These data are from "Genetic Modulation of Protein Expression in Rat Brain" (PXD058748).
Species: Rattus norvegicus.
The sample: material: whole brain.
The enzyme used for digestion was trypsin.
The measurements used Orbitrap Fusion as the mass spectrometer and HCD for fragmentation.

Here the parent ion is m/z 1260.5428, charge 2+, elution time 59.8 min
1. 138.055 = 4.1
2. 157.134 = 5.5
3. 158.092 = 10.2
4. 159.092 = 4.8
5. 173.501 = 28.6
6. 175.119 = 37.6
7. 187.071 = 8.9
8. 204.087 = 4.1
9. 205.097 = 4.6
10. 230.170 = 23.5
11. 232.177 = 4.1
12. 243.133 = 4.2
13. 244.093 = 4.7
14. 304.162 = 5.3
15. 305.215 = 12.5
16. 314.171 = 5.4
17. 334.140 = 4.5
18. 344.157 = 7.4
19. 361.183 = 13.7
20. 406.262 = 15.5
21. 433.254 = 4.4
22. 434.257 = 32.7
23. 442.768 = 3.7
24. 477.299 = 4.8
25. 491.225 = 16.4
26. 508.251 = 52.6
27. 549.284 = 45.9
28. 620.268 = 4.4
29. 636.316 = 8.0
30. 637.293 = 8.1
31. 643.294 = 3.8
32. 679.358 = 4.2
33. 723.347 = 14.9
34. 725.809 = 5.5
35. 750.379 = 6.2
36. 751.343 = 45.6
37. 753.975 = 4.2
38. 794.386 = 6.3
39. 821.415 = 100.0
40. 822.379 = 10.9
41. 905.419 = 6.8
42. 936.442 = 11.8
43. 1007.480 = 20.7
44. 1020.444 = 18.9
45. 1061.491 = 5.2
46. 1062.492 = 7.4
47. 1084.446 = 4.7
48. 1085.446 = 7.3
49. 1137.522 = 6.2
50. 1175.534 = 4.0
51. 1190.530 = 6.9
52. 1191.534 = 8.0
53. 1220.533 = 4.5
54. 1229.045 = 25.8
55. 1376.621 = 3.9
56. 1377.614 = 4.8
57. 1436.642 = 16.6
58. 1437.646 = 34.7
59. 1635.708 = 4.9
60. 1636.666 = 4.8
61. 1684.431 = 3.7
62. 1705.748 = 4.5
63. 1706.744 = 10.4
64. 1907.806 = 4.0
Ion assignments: y1 at 175.119, y2 at 304.162, y3 at 361.183, y4 at 508.251, y5 at 637.293, y6 at 750.379, y7 at 821.415, y8 at 936.442, y9 at 1007.480, y12 at 1436.642, b1 at 434.257, b2 at 549.284, b3 at 636.316, b4 at 751.343, b5 at 822.379, b7 at 1084.446, y1-NH3 at 158.092, y3-NH3 at 344.157, y4-NH3 at 491.225, y5-NH3 at 620.268, y15-CH4SO at 1705.748, y17-CH4SO at 1907.806, b6-CH4SO at 905.419, b7-CH4SO at 1020.444, a1 at 406.262, a4 at 723.347, a5 at 794.386, internal DA at 187.071, internal FG at 205.097, internal LE at 243.133, internal NE at 244.093, internal ALE at 314.171, internal EFG at 334.140, immonium W at 159.092, whole tag at 305.215
Candidate peptides:
1. (tmtpro)-EDSDAM(ox)DWNEADALEFGER, secure, 99%
Formula: C99[13C]7H155N25[15N]2O42S
Precursor mass error: -0.3 ppm
Intensity explained: 70%
Bonds covered: 15 of 18
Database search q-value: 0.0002
Protein match: Olfactory marker protein (Omp, P08523)
Protein's organism: Rattus norvegicus
Neutral mass: 2519.071 Da